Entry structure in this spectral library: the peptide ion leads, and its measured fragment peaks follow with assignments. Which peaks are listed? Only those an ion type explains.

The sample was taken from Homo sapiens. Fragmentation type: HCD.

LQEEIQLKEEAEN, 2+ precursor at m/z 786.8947
101.072=754 <Q immonium>
102.055=1393 <E immonium>
133.061=3774 <y1+>
201.087=1767 <int(EA)>
225.124=2871 <b2-NH3+>
241.082=764 <int(EE-H2O)>
242.150=9999 <b2+>
244.093=2988 <y2-H2O+>
258.108=1049 <int(QE)>
259.092=1500 <int(EE)>
262.103=1188 <y2+>
333.141=775 <y3+>
354.165=899 <b3-NH3+>
371.192=3081 <b3+>
372.180=1158 <int(EEI)>
387.149=906 <int(QEE)>
482.219=920 <b4-H2O+>
483.207=1046 <b4-NH3+>
500.234=4067 <b4+>
595.307=795 <b5-H2O+>
613.317=2383 <b5+>
702.293=828 <y6-NH3+>
719.320=3630 <y6+>
721.345=1158 <y12-H2O++>
741.380=1867 <b6+>
815.381=1016 <y7-NH3+>
832.405=2751 <y7+>
854.469=1688 <b7+>
943.439=2302 <y8-NH3+>
960.466=3047 <y8+>
1073.551=1979 <y9+>
1111.603=796 <b9+>
1185.569=744 <y10-NH3+>
1202.597=1521 <y10+>
1240.642=1191 <b10+>
1311.680=1427 <b11+>
1313.630=1385 <y11-H2O+>
1314.615=1942 <y11-NH3+>
1331.633=4140 <y11+>
How sure: 0.99

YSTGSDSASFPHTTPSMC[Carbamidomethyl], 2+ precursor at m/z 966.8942
110.072=1077 <H immonium>
120.081=880 <F immonium>
133.044=785 <C(cam) immonium>
136.076=9612 <Y immonium>
159.077=1104 <int(TG)>
179.049=8323 <y1+>
185.093=1141 <int(PS)>
223.107=3843 <a2+>
233.092=3005 <b2-H2O+>
235.118=693 <int(PH)>
251.103=2434 <b2+>
298.122=1090 <int(PSM-H2O)>
310.089=4478 <y2+>
316.131=2115 <int(PSM)>
334.139=2807 <b3-H2O+>
361.136=3012 <int(TGSD)>
478.198=806 <b5-H2O+>
494.174=9999 <y4+>
595.222=1990 <y5+>
611.230=2265 <b6+>
833.329=2516 <y7+>
912.375=971 <y8-H2O+>
930.384=8139 <y8+>
1077.447=1840 <y9+>
1322.547=873 <y12+>
How sure: 0.99